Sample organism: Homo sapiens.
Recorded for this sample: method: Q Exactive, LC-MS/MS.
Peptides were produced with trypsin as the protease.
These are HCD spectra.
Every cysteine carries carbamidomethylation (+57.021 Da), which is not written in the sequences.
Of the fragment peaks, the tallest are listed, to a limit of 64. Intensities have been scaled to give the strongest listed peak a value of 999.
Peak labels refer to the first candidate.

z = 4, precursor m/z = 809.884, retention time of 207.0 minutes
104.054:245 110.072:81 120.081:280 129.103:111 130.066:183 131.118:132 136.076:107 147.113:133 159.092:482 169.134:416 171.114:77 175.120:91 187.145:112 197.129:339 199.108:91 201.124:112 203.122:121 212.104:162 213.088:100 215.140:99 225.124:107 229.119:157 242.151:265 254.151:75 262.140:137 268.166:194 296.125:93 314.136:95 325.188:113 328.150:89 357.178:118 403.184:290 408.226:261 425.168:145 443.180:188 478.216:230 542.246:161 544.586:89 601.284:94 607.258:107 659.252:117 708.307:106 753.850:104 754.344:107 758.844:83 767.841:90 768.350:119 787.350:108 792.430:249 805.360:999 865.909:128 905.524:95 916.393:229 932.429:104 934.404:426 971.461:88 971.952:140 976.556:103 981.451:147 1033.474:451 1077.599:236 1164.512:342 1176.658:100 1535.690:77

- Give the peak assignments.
  147.113 is y1 +K, 262.140 is y2 +D, 478.216 is y4 +SE, 607.258 is y5 +E, 708.307 is y6 +T, 805.360 is y7 +P, 403.184 is y7++, 934.404 is y8 +E, 1033.474 is y9 +V, 1164.512 is y10 +M, 753.850 is y14++, 242.151 is b2 +LQ, 357.178 is b3 +D, 932.429 is b8, 767.841 is b13++, 865.909 is b15++ +PV, 129.103 is y1-H2O, 787.350 is y7-H2O, 916.393 is y8-H2O, 225.124 is b2-NH3, 758.844 is b13-H2O++, 971.461 is b18-H2O++, 971.952 is b18-NH3++, 169.134 is internal PV-CO, 171.114 is internal VA, 187.145 is internal TL-CO, 197.129 is internal PV, 199.108 is internal PT, 201.124 is internal VE-CO, 215.140 is internal TL, 229.119 is internal VE, 268.166 is internal PVA, 325.188 is internal PVAG, 328.150 is internal EPT, 659.252 is internal PTESED, 104.054 is immonium M, 110.072 is immonium H, 120.081 is immonium F, 136.076 is immonium Y, 159.092 is immonium W

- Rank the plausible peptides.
  LQDYGFHAPTMSWPVAGTLMVEPTESEDK 99%

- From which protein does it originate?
  Glycine dehydrogenase (decarboxylating), mitochondrial (GLDC, P23378), residues 885 to 913.